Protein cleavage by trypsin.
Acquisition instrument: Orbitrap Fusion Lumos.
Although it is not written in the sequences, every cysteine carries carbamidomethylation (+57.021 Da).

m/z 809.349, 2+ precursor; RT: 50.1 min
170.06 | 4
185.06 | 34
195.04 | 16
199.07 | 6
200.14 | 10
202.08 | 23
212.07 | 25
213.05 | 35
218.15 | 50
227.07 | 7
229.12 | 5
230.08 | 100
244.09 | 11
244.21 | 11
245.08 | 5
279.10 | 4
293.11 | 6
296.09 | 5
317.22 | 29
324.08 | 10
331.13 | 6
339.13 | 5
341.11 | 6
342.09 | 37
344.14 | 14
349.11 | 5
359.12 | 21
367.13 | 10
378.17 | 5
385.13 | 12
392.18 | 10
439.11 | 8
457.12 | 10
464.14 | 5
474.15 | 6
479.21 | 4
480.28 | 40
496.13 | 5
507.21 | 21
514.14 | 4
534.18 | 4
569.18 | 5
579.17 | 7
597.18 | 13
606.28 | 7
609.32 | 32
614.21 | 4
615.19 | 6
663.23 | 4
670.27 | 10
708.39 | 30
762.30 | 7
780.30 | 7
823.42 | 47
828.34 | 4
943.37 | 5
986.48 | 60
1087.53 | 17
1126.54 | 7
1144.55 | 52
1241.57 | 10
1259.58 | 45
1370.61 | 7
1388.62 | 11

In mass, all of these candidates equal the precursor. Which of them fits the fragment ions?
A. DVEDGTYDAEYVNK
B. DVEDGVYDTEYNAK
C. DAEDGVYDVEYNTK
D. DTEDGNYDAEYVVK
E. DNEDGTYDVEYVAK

Answer: E
Ion types: b and y; matched: 2 for A, 2 for B, 0 for C, 3 for D and 14 for E.

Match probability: 0.99
What each peak is:
230.08 b2
986.48 y8
1144.55 y10
218.15 y2
823.42 y7
1259.58 y11
480.28 y4
342.09 b3-NH3
213.05 b2-NH3
609.32 y5
708.39 y6
317.22 y3
212.07 b2-H2O
202.08 a2
507.21 internal-YDVE
359.12 b3
1087.53 y9
344.14 internal-DVE
1388.62 y12
244.09 internal-NE
392.18 internal-VEY
1241.57 y11-H2O
457.12 b4-NH3
200.14 y2-H2O
227.07 internal-ED-H2O
1370.61 y12-H2O
1126.54 y10-H2O
293.11 internal-EY
341.11 b3-H2O
474.15 b4
615.19 b6-NH3
331.13 a3
229.12 internal-VE
378.17 internal-YDV
245.08 internal-ED
614.21 b6-H2O
279.10 internal-YD
479.21 internal-TYDV
514.14 b5-NH3